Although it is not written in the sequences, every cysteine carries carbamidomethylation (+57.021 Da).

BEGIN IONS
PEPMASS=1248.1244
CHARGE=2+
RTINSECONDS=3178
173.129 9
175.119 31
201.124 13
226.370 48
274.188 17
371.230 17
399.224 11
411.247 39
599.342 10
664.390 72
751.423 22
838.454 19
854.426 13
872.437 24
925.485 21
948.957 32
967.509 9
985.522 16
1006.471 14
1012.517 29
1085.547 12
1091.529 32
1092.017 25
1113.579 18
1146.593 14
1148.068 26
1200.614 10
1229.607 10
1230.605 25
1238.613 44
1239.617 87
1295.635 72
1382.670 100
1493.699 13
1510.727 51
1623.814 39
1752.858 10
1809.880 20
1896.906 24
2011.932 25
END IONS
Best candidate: SLLGLDSGELQSGPESSSSPGVHVR, probability 99%
Molecular formula: C104H171N31O40 | Backbone bonds with an ion: 20 of 24 | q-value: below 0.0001 | Observed mass: 2494.234 Da
Peaks accounted for: 175.119 y1, 274.188 y2, 411.247 y3, 664.390 y6, 751.423 y7, 838.454 y8, 925.485 y9, 1012.517 y10, 1238.613 y12, 1295.635 y13, 1382.670 y14, 1510.727 y15, 1623.814 y16, 1752.858 y17, 1809.880 y18, 1896.906 y19, 948.957 y19^2+, 2011.932 y20, 1006.471 y20^2+, 1091.529 y22^2+, 1148.068 y23^2+, 201.124 b2, 371.230 b4, 599.342 b6, 872.437 b9, 985.522 b10, 1113.579 b11, 1200.614 b12, 1493.699 y15-17, 854.426 b9-18, 967.509 b10-18, 173.129 a2, 1239.617 precursor-17^2+, 399.224 internal LGLD

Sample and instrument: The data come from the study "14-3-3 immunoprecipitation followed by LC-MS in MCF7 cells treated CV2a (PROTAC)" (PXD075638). The analysed material came from Homo sapiens. Recorded for this sample: strain: MCF7; material: cells; extract: pan-14-3-3 immunoprecipitation. The protein sample was treated with trypsin for digestion. The fragmentation method was HCD, and the measurements were made on Orbitrap Exploris 480.